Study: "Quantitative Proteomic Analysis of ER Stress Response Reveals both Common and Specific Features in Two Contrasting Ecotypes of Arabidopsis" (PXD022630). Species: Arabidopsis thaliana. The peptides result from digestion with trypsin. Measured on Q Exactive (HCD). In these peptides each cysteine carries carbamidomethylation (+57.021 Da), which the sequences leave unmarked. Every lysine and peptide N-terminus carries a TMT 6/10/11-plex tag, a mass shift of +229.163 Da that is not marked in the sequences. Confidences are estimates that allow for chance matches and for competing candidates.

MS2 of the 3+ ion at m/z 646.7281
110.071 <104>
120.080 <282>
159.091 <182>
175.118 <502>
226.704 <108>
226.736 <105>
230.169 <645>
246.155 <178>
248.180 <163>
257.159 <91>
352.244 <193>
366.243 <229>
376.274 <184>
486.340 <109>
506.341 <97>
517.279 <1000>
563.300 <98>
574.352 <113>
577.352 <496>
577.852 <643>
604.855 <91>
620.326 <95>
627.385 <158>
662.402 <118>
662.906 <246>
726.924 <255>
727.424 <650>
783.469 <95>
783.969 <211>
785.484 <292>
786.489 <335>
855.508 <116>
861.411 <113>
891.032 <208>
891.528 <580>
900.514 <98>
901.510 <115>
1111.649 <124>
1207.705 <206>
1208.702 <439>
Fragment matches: 175.118 -> y1, 486.340 -> y4, 785.484 -> y7, 900.514 -> y8, 1207.705 -> y11, 366.243 -> b3^2, 577.352 -> b7^2, 662.402 -> b9^2, 726.924 -> b10^2, 783.469 -> b11^2, 257.159 -> y2-17, 230.169 -> whole tag, 577.852 -> b7^2 isotope
What it could be: {"SGKPPLDVAELVVR": 0.99}
Elemental formula: C82[13C]8H154N20[15N]2O24
Precursor error: -4.7 ppm
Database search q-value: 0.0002
Stretches of unproven order: S1-K3, P4-L6, V8-A9